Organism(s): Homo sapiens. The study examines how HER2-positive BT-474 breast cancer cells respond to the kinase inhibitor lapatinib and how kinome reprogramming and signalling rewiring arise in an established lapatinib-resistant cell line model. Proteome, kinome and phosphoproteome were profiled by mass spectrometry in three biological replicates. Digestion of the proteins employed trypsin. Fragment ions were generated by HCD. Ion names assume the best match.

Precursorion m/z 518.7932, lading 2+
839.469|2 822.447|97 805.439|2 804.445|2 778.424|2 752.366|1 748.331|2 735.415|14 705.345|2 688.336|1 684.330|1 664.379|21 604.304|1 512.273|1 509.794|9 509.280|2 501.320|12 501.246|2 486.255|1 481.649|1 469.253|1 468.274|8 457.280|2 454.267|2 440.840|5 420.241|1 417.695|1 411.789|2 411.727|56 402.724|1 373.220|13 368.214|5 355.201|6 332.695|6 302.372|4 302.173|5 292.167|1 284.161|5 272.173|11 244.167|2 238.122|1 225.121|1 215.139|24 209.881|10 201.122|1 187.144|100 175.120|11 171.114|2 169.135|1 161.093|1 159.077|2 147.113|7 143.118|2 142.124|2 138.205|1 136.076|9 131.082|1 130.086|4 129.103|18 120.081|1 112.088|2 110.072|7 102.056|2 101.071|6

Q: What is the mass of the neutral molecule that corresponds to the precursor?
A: Take the m/z, subtract 1.00728, multiply what remains by 2, and you get 1035.572 Da.

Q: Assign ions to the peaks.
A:
  175.120 y1 +R
  272.173 y2 +P
  373.220 y3 +T
  501.320 y4 +K
  332.695 y5^2 +Y
  735.415 y6 +A
  368.214 y6^2
  822.447 y7 +S
  411.727 y7^2
  468.274 y8^2 +I
  215.139 b2 +TI
  302.173 b3 +S
  664.379 b6 +AYK
  804.445 y7-18
  402.724 y7-18^2
  284.161 b3-18
  355.201 b4-18
  187.144 a2
  509.794 parent-18^2
  131.082 int. SA-28
  159.077 int. SA
  201.122 int. IS
  292.167 int. YK
  112.088 imm. R-17
  136.076 imm. Y

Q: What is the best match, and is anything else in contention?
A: TISAYKTPR
Posterior probability: 0.99

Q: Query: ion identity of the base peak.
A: m/z 187.144 is identified as a2, representing the first 2 residues (TI), charge 1+, minus CO.

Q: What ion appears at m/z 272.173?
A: Peak at m/z 272.173, assigned y2: the last 2 residues (PR), charge 1+.